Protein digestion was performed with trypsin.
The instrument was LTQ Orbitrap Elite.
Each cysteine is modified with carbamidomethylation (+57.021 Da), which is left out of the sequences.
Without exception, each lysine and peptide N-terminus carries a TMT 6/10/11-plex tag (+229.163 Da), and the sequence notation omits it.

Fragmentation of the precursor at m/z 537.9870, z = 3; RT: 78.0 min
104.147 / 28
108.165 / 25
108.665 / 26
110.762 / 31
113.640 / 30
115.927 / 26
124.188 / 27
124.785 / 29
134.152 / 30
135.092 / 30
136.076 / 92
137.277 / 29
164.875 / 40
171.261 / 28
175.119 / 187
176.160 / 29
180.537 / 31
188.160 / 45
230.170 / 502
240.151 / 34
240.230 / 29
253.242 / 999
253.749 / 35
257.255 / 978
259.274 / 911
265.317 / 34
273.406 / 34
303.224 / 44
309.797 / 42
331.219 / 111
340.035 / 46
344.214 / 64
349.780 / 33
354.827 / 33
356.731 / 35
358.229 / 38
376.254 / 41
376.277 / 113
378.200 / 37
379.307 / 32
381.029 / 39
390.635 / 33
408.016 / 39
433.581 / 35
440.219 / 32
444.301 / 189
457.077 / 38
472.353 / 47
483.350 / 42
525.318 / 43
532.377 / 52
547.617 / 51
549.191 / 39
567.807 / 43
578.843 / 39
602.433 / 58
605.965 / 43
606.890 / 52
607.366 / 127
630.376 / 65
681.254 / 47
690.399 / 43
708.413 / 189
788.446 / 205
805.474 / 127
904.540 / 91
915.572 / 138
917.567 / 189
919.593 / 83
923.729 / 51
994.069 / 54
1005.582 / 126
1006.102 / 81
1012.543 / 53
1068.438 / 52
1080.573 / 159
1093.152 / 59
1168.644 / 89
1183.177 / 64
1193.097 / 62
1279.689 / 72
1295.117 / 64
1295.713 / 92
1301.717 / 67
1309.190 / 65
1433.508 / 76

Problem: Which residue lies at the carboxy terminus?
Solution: Arginine, i.e. R.

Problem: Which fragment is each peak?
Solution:
  136.08 Y immonium
  175.12 y(1)
  230.17 whole tag
  303.22 a(1)
  331.22 b(1)
  378.20 IYT internal
  444.30 b(2)
  532.38 y(2)
  607.37 b(3)
  630.38 y(3)-NH3
  690.40 b(4)-H2O
  708.41 b(4)
  788.45 y(5)-NH3
  805.47 y(5)
  904.54 y(6)
  1005.58 y(7)
  1080.57 b(8)
  1168.64 y(8)

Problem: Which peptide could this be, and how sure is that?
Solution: TIYTVGTDKR [99%]

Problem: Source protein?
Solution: EML-like second beta-propeller domain-containing protein (MGAL_10B092170B, A0A8B6GWZ7), residues 599 to 608; number of other genes with the same peptide: 1.